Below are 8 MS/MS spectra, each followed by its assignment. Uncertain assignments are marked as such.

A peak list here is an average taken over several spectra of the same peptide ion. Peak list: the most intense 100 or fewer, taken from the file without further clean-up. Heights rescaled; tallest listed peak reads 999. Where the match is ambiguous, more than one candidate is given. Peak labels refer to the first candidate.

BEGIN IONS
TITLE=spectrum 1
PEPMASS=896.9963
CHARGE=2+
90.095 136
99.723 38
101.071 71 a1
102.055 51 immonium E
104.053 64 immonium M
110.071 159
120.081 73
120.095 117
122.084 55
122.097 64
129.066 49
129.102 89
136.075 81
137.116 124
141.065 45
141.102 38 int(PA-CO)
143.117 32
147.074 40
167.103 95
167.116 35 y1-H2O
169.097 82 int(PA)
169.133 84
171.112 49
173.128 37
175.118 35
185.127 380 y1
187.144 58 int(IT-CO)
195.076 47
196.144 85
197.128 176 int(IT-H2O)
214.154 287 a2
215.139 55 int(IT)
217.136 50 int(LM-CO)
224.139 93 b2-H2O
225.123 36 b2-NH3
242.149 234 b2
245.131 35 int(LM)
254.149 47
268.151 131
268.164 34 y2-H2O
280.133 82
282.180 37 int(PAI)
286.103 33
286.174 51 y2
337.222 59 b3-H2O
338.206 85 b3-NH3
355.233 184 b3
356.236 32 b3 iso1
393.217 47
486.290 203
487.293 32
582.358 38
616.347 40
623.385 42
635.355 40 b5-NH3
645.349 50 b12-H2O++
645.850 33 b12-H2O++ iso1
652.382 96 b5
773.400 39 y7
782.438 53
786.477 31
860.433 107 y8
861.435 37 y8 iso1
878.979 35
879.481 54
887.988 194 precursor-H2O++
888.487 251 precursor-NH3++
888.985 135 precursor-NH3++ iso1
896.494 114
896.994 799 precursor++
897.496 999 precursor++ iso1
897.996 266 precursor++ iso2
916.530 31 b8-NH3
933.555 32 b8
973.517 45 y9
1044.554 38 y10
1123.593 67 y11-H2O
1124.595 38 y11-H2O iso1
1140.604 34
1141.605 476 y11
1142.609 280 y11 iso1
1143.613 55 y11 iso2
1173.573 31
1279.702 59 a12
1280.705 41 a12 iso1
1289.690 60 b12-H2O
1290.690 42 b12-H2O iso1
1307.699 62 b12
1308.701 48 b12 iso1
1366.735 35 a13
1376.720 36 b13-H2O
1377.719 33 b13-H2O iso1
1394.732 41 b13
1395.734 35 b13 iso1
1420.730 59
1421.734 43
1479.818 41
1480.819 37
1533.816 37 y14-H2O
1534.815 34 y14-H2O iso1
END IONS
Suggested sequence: QLLMR(+10.01)PAISASESITR(+10.01)
Reliability: 0.99
Cleavages seen: 11 of 15
From protein: Histidinol dehydrogenase (hisD, P06988)
Residues: 19-34
Residues whose order the peaks leave open: Q1-L2, M4-R5, A10-E12

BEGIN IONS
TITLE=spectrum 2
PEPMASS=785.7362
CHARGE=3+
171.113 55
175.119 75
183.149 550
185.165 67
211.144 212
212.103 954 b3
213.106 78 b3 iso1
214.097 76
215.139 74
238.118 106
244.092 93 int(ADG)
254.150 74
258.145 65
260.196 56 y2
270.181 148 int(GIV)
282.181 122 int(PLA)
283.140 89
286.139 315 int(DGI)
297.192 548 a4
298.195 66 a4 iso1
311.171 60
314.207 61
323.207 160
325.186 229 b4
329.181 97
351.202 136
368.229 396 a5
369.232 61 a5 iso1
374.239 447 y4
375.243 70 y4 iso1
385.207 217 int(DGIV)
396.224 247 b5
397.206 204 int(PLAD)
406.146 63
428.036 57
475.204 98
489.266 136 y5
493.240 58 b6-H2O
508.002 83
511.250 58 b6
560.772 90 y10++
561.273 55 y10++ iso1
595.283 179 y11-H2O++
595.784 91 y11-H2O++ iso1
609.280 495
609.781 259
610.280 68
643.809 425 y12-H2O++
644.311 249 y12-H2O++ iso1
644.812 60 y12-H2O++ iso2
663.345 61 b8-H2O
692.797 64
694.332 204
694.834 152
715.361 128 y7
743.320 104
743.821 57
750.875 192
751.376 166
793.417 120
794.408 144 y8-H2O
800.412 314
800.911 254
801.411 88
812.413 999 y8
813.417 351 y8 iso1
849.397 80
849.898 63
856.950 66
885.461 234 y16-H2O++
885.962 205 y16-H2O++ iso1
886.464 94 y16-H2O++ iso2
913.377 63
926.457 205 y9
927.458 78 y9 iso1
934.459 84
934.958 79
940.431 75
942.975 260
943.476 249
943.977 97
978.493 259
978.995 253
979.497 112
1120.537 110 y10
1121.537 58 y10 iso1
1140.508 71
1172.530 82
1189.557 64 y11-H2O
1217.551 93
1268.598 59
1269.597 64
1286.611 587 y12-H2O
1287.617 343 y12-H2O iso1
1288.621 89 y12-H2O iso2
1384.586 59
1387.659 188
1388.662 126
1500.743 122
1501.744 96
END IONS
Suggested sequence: GGPLADGIVIT(+57.02)PSH(+57.02)NPPEDGGIK
Reliability: 0.99
Cleavages seen: 11 of 22
From protein: Phosphoglucomutase (pgm, P36938)
Residues: 134-156
Residues whose order the peaks leave open: G1-P3, G7-S13, P17-E18, I22-K23

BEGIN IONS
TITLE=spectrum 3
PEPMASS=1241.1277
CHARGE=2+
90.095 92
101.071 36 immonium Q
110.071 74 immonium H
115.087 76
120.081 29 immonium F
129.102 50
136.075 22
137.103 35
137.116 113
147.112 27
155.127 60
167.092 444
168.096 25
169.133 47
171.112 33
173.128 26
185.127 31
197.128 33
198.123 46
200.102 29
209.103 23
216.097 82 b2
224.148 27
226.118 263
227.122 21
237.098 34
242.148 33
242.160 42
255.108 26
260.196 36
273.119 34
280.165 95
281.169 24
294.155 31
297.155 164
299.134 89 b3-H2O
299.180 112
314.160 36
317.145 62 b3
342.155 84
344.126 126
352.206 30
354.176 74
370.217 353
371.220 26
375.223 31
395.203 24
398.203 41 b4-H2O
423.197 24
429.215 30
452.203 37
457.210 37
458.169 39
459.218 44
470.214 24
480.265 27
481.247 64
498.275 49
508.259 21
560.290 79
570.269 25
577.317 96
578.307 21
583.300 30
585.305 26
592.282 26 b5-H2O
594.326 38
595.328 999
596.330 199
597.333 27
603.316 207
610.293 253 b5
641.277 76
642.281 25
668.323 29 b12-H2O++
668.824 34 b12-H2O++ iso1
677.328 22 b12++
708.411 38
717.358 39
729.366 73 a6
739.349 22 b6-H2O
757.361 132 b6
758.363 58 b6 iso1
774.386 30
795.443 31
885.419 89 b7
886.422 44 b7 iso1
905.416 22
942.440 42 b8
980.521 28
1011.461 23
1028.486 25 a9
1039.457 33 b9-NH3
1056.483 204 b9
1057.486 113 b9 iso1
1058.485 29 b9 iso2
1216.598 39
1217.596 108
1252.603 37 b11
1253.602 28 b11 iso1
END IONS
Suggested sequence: SQTVH(+57.02)FQGNPVTVANSIPQAGSK(+57.02)
Reliability: 0.90
Cleavages seen: 9 of 22
From protein: Thiol peroxidase (tpx, P0A862)
Residues: 2-24
Residues whose order the peaks leave open: S1-Q2, V4-H5, P10-V11, V13-K23

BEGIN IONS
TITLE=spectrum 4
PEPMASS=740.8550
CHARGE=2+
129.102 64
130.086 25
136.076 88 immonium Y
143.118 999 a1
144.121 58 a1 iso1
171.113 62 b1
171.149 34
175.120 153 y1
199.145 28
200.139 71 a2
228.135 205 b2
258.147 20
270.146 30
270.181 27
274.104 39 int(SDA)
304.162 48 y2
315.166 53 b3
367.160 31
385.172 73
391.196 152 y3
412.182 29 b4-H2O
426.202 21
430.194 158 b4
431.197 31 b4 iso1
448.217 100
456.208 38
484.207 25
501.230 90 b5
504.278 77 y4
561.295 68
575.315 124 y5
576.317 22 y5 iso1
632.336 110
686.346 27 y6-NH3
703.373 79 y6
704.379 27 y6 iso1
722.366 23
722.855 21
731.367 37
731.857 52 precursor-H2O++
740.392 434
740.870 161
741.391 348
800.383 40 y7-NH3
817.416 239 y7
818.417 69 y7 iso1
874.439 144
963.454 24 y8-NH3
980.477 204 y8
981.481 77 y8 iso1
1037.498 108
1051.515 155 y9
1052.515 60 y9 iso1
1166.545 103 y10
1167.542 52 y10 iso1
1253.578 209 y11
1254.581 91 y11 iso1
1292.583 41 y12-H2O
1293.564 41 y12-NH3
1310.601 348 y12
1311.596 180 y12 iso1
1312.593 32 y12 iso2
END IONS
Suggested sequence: (+57.02)-IGSDAYNQALSER
Reliability: 0.99
Cleavages seen: 12 of 12
Residues whose order the peaks leave open: none

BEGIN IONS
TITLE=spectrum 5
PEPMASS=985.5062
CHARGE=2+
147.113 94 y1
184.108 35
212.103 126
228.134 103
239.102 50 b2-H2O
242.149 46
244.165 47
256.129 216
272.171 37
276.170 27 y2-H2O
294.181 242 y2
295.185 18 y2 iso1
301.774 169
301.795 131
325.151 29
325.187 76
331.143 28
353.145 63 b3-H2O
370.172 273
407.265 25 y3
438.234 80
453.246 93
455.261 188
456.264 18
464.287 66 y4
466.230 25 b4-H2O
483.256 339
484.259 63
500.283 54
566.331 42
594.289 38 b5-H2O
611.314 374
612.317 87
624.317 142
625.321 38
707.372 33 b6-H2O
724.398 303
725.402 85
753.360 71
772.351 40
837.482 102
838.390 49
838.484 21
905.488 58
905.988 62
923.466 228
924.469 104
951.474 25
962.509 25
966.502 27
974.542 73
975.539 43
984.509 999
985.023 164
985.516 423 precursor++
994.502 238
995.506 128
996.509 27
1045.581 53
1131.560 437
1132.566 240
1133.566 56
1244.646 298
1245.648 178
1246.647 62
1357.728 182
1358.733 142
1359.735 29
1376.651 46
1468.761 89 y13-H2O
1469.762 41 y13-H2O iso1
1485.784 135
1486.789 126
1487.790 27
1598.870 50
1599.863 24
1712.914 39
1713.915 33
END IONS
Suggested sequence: (+58.01)-TPNIQIIHAGLEC(+58.01)GLFK
Reliability: 0.90
Cleavages seen: 4 of 16
From protein: Cytosol non-specific dipeptidase (pepD, P15288)
Residues: 422-438
Residues whose order the peaks leave open: T1-C13

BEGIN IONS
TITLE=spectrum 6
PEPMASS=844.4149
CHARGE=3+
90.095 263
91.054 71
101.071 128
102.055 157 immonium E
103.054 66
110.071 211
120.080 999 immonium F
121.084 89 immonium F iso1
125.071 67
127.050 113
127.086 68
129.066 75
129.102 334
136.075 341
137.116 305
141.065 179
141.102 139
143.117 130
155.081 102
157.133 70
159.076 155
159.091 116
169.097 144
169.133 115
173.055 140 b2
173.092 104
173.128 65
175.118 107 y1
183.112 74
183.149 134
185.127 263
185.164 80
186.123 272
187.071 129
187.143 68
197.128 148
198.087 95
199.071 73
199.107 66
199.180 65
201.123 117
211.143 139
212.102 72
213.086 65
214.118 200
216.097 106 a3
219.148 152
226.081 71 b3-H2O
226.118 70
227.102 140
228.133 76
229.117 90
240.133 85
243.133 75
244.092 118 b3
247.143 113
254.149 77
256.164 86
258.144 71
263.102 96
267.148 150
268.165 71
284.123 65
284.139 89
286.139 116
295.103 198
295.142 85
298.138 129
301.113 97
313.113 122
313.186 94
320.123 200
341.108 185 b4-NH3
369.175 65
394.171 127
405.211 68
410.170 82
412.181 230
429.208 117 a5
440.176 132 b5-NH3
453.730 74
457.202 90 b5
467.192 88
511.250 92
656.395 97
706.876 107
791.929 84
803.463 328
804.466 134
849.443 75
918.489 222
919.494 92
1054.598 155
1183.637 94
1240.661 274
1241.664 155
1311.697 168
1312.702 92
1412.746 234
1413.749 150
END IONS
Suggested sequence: GN(+0.98)ANVVFF(+0.98)DGITAGEK(+0.98)DFSTLVAR
Reliability: 0.60

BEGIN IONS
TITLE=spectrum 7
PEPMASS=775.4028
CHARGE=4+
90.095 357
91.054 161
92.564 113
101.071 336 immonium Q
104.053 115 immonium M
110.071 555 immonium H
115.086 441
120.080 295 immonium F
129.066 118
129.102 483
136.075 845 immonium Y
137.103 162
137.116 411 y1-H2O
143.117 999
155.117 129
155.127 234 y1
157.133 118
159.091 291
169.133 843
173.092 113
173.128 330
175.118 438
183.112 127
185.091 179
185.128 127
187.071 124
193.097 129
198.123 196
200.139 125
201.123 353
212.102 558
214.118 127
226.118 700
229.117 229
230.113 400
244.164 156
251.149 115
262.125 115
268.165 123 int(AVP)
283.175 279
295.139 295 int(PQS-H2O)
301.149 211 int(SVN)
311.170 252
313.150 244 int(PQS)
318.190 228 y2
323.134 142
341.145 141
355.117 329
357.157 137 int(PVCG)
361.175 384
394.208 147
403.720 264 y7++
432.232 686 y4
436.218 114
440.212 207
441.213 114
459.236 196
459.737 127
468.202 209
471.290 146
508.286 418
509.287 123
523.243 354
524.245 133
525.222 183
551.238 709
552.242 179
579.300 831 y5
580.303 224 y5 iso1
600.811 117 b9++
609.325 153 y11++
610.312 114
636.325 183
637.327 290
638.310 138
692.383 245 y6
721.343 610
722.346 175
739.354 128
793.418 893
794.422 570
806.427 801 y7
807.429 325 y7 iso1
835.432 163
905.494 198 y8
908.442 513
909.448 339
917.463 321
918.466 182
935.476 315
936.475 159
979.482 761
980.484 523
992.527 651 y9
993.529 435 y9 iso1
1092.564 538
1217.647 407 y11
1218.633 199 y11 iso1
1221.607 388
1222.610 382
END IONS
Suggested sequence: MLT(+203.08)ERAVPVCGHLGLTPQSVNIFGGYK(+8.01)
Reliability: 0.70
Could also be: MLTERAVPVCGHLGLT(+203.08)PQSVNIFGGYK(+8.01) (0.15)
These differ only in where the modification sits.
From protein: 3-methyl-2-oxobutanoate hydroxymethyltransferase (panB, P31057)
Residues: 125-151

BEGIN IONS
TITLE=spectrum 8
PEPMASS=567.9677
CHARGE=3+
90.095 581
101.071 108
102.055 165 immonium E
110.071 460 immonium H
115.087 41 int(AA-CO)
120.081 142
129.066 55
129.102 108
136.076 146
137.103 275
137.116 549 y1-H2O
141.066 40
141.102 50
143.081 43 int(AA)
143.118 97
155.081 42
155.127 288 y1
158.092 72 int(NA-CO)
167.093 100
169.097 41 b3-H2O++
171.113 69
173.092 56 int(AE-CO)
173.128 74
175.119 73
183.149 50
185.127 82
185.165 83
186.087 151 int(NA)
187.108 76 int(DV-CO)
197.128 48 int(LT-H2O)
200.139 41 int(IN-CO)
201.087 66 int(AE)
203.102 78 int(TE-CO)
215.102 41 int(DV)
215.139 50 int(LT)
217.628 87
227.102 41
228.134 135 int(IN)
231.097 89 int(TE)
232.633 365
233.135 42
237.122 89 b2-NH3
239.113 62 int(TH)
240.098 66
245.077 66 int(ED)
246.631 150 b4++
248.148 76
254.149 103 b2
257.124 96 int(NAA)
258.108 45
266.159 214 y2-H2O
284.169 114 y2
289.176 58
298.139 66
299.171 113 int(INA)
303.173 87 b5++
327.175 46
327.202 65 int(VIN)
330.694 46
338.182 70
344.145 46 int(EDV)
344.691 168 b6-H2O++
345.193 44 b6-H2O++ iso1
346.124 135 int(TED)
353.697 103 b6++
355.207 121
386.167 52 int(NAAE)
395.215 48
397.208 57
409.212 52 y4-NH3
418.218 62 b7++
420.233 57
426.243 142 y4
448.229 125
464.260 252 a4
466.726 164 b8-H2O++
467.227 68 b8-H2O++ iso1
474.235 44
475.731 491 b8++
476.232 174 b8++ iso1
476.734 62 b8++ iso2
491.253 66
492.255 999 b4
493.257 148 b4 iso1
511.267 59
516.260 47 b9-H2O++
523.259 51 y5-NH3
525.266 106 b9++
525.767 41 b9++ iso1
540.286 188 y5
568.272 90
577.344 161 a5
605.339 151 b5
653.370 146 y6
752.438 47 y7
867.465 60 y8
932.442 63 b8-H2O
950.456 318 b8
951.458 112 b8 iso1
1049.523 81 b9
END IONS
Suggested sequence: SR(+10.01)THLTEDVINAAEK(+8.01)
Reliability: 0.99
Cleavages seen: 11 of 14
From protein: D-3-phosphoglycerate dehydrogenase (serA, P0A9T0)
Residues: 61-75
Residues whose order the peaks leave open: S1-R2, T3-H4

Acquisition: The sample is from Escherichia coli. Frag. method: HCD.